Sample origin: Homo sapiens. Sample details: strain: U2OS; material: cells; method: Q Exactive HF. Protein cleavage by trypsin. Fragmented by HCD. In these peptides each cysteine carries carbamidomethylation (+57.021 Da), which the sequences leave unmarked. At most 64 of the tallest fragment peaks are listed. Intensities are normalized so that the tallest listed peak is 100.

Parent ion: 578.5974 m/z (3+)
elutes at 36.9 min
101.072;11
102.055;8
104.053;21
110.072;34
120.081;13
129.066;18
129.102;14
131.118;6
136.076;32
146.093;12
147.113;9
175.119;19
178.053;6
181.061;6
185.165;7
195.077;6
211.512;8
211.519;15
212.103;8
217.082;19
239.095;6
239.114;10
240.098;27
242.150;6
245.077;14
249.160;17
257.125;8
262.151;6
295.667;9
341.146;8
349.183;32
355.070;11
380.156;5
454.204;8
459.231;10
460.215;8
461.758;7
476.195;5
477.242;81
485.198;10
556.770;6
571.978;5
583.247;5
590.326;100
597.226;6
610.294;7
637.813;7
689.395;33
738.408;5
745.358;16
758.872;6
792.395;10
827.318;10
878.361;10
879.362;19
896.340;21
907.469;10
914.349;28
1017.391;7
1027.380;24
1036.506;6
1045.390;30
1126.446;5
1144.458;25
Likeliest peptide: DESQHTESMVLQSSR, confident, 99%
Elemental formula: C68H112N22O29S
Precursor error: +1.0 ppm
Bonds covered: 12 of 14
Protein's organism: Homo sapiens
Observed mass: 1732.770 Da
Assignments: 175.119 -> y_1; 262.151 -> y_2; 349.183 -> y_3; 477.242 -> y_4; 590.326 -> y_5; 295.667 -> y_5^2; 689.395 -> y_6; 907.469 -> y_8; 1036.506 -> y_9; 637.813 -> y_11^2; 745.358 -> y_13^2; 245.077 -> b_2; 597.226 -> b_5; 827.318 -> b_7; 914.349 -> b_8; 1045.390 -> b_9; 1144.458 -> b_10; 459.231 -> y_4-H2O; 460.215 -> y_4-NH3; 896.340 -> b_8-H2O; 1027.380 -> b_9-H2O; 1126.446 -> b_10-H2O; 217.082 -> a_2; 1017.391 -> a_9; 239.114 -> internal HT; 242.150 -> internal LQ; 454.204 -> internal SQHT; 101.072 -> Q immonium; 102.055 -> E immonium; 104.053 -> M immonium; 110.072 -> H immonium